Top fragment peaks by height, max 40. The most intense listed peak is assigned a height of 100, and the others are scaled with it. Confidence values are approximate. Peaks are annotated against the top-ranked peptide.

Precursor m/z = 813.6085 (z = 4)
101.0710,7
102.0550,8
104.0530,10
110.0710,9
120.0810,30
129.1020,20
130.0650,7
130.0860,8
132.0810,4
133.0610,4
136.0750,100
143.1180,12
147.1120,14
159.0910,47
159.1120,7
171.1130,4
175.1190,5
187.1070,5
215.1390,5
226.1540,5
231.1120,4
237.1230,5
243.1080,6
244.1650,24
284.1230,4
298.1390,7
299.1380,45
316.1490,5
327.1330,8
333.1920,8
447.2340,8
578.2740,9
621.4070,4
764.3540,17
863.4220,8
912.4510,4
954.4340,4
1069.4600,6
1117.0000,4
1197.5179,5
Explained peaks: 147.1120: y1+ | 333.1920: y2+ | 447.2340: y3+ | 578.2740: y4+ | 764.3540: y5+ | 863.4220: y6+ | 1117.0000: y18++ | 327.1330: b2+ | 129.1020: y1-H2O+ | 130.0860: y1-NH3+ | 299.1380: a2+ | 243.1080: int(GGQ) | 101.0710: Q immonium | 104.0530: M immonium | 110.0710: H immonium | 136.0750: Y immonium | 159.0910: W immonium
Best match: YYWGGQYTWDMAK(cam)HGTDDGVVWMNWK
Posterior probability: 25%
Runners-up: YYWGGQYTWDMAKH(cam)GTDDGVVWMNWK, probability 5%
The fragments leave the site open.
Observed mass: 3250.405 Da

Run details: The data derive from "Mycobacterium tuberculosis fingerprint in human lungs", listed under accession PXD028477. The study's record names Homo sapiens and Mycobacterium tuberculosis H37Rv. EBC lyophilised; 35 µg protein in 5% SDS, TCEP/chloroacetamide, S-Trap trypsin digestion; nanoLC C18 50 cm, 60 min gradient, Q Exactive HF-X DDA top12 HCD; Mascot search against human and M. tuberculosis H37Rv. Experimental condition: material: exhaled breath condensate; extract: total protein, trypsin digest. The proteins were cleaved with trypsin. MS/MS acquired on Q Exactive HF-X.